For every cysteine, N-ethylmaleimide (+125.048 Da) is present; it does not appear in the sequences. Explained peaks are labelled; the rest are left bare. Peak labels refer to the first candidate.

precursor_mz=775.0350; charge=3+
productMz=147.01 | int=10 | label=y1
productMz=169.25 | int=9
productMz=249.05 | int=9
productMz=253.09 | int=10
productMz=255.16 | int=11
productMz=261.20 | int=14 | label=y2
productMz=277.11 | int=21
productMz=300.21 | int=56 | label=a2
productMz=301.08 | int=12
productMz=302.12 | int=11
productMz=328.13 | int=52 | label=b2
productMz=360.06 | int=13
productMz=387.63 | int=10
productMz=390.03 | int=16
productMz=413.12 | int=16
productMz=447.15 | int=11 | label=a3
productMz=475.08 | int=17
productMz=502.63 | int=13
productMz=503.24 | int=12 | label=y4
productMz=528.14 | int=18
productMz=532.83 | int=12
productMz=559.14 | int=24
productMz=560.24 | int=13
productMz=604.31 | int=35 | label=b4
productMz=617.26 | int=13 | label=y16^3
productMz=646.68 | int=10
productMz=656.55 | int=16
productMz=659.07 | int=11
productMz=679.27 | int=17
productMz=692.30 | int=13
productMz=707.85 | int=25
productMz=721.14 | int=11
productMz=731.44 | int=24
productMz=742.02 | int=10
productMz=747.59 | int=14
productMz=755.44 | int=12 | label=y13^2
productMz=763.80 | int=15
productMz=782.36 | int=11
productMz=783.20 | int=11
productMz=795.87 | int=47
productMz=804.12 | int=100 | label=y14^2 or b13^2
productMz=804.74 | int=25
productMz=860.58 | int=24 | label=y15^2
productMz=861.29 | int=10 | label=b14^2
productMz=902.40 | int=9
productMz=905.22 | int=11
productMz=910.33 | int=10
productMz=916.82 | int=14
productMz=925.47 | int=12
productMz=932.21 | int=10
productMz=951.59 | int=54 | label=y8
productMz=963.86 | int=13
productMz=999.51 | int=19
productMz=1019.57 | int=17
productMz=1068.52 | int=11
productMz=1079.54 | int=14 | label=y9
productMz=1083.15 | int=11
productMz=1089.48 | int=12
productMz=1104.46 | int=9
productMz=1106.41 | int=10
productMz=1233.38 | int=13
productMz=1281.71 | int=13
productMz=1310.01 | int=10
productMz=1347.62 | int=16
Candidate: CVFELPAEN[Deamidated]DKPHDVEINK
Posterior probability: 90%
PTMs: deamidation on N9; Calculated monoisotopic mass: 2322.0838 Da; Precursor mass error: -0.3 ppm; Bonds covered: 10 of 18; From protein: Vesicle-associated membrane protein-associated protein B/C (VAPB, O95292); Protein positions: 121-139; Species: Homo sapiens

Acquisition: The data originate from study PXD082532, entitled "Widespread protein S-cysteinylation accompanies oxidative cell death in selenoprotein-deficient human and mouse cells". Organisms in this study: Homo sapiens and Mus musculus. Sample conditions: extract: in-gel tryptic digest. Digestion was done with trypsin. Spectra were acquired by HCD fragmentation; the instrument was Orbitrap Fusion Lumos. Fragment tolerance: 0.5 m/z.